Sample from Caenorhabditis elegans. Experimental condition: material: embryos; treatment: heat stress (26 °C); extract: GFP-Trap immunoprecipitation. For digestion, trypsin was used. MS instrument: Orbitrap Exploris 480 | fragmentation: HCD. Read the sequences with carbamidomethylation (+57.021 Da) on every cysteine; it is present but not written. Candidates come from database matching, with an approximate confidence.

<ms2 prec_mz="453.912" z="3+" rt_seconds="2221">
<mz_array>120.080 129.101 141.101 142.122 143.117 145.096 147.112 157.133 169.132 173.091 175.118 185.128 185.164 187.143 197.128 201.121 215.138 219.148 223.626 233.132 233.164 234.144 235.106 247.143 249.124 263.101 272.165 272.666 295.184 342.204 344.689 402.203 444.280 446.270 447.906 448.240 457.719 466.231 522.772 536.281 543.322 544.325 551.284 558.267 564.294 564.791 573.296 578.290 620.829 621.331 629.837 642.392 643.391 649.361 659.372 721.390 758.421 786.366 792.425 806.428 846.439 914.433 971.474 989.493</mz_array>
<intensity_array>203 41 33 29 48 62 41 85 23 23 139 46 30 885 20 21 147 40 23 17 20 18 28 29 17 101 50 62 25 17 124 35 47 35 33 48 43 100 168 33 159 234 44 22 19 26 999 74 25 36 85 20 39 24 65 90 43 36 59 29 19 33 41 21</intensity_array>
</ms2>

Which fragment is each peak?
573.296 y9^2
187.143 a2
522.772 y8^2
215.138 b2
175.118 y1
344.689 y5^2
466.231 y7^2
629.837 y10^2
448.240 prec-H2O^3 13C
457.719 y7-NH3^2
621.331 y10-NH3^2
786.366 y6-NH3
402.203 y6^2
914.433 y7-NH3
447.906 prec-H2O^3
620.829 y10-H2O^2
223.626 y3^2
197.128 b2-H2O
564.294 y9-H2O^2

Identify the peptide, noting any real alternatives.
TLTLQDLERDR
Posterior probability: 99%
Also possible: none found

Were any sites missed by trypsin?
The count is 1, after R9.

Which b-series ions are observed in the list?
b2.